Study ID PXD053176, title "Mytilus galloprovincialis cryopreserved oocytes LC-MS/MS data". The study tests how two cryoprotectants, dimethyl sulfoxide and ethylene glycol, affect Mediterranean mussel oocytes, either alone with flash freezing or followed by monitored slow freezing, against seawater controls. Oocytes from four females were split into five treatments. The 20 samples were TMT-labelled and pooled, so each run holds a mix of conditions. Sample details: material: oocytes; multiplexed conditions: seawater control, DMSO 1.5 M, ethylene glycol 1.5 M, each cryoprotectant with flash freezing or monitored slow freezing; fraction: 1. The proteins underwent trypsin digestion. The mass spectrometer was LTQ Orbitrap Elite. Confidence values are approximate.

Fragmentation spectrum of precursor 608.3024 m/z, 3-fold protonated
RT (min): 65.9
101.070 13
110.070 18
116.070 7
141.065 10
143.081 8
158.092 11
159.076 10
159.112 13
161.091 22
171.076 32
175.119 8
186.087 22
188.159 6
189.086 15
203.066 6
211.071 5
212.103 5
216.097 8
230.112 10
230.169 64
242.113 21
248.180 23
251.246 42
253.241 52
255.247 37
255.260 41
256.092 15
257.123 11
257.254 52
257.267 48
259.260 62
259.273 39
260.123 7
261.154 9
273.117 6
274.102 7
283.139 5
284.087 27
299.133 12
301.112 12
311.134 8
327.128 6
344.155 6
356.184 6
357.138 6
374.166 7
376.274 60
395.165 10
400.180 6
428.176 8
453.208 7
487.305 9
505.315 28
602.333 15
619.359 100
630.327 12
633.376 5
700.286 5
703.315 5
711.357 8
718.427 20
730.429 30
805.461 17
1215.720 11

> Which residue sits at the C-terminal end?
K, that is, lysine.

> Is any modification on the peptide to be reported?
Yes, record a TMT 6/10/11-plex tag on K16.

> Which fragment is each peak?
376.27  y1
505.32  y2
619.36  y3
718.43  y4
805.46  y5
189.09  b2
260.12  b3
374.17  b4
487.31  y2-H2O
602.33  y3-NH3
171.08  b2-H2O
242.11  b3-H2O
357.14  b4-NH3
428.18  b5-NH3
700.29  b8-H2O
161.09  a2
256.09  int(ADS-H2O)
257.12  int(ANA)
273.12  int(SAN)
274.10  int(ADS)
344.16  int(SANA)
101.07  immonium Q
230.17  cleaved tag

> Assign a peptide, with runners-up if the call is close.
TSANAADSATQSVNEK[TMT6plex] [99%]

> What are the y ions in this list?
y1, y2, y3, y4 and y5.

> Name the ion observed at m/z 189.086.
m/z 189.086 is assigned as b2, that is, the first 2 residues (TS), charge 1+.

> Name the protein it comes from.
Uncharacterized protein (MGAL_10B082197, A0A8B6H5M0), residues 9 to 24.